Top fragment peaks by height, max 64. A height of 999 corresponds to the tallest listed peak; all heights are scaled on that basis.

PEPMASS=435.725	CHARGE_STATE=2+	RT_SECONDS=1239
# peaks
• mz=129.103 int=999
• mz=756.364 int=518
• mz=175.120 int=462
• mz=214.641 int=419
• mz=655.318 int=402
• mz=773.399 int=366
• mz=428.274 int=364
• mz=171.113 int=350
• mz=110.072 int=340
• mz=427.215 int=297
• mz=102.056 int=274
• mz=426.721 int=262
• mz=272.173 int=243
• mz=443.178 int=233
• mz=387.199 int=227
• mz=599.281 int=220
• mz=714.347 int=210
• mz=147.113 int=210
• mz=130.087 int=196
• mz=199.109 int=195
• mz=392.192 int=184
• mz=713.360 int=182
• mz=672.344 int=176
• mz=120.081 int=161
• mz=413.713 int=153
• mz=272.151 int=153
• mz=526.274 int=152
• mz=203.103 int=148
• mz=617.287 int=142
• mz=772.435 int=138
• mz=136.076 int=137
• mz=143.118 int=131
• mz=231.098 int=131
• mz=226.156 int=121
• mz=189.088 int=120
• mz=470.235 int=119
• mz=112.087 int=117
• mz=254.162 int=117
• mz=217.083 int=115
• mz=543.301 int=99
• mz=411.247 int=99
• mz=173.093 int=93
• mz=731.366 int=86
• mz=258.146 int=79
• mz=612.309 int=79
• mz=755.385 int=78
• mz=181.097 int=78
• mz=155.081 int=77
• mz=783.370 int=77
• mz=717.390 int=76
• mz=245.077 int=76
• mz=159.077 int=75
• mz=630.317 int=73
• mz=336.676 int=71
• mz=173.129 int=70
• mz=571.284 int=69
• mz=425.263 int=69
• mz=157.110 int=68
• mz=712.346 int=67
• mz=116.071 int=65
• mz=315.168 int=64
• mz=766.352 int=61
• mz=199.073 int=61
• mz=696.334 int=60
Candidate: PTDERPR
Match confidence: tentative
Peaks accounted for: 102.06 [E immonium], 112.09 [R-17 immonium], 157.11 [y1-18], 171.11 [a2], 175.12 [y1], 181.10 [b2-18], 189.09 [internal-TD-28], 199.07 [internal-TD-18], 199.11 [b2], 217.08 [internal-TD], 245.08 [internal-DE], 254.16 [y2-18], 272.17 [y2], 336.68 [y5^2+], 387.20 [y6^2+], 411.25 [y3-17], 426.72 [precursor-18^2+], 427.22 [precursor-17^2+], 428.27 [y3], 443.18 [b4], 571.28 [a5], 599.28 [b5], 655.32 [y5-17], 672.34 [y5], 696.33 [b6], 755.39 [y6-18], 756.36 [y6-17], 773.40 [y6]

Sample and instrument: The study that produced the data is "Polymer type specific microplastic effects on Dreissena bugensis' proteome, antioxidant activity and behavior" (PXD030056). This sample is of Dreissena rostriformis bugensis origin. Sample details: material: digestive gland. The sample was digested using trypsin. Data were collected on Q Exactive HF-X.